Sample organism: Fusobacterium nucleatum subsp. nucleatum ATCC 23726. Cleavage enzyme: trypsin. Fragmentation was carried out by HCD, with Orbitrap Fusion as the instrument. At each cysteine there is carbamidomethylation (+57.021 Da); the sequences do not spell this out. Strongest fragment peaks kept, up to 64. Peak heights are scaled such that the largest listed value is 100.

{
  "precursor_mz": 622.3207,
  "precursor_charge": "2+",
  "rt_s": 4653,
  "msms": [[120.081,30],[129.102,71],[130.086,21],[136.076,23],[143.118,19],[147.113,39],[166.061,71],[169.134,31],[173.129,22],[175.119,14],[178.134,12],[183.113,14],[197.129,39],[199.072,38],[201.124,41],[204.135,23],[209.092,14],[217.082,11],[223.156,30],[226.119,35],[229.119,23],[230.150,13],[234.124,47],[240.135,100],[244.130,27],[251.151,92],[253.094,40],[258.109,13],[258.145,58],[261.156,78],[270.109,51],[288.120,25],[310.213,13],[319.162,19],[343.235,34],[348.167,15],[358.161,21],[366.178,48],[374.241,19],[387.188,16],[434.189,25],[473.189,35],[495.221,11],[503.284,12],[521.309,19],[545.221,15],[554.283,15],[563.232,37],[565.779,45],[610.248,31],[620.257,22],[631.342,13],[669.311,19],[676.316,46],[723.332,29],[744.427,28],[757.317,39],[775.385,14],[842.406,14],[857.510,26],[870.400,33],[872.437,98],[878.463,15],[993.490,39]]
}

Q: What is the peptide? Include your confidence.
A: IHDLEDFINK (confident, 99%)

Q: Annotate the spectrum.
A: immonium F = 120.081, y1-H2O+ = 129.102, y1-NH3+ = 130.086, y1+ = 147.113, a2+ = 223.156, y2-NH3+ = 244.130, b2+ = 251.151, y2+ = 261.156, b3-H2O+ = 348.167, int(DLE) = 358.161, b3+ = 366.178, y3+ = 374.241, int(DLED) = 473.189, int(HDLE) = 495.221, y4+ = 521.309, y9++ = 565.779, b6+ = 723.332, a7+ = 842.406, b7+ = 870.400, y7+ = 878.463, y8+ = 993.490

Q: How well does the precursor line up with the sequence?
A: The calculated value is m/z 622.3195, and the resulting error is +1.9 ppm.

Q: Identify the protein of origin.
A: SH3b domain-containing protein (HMPREF0397_0745, D5RC10), residues 143 to 152.

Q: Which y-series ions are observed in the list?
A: y1, y2, y3, y4, y7, y8 and y9.

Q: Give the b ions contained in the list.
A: b2, b3, b6 and b7.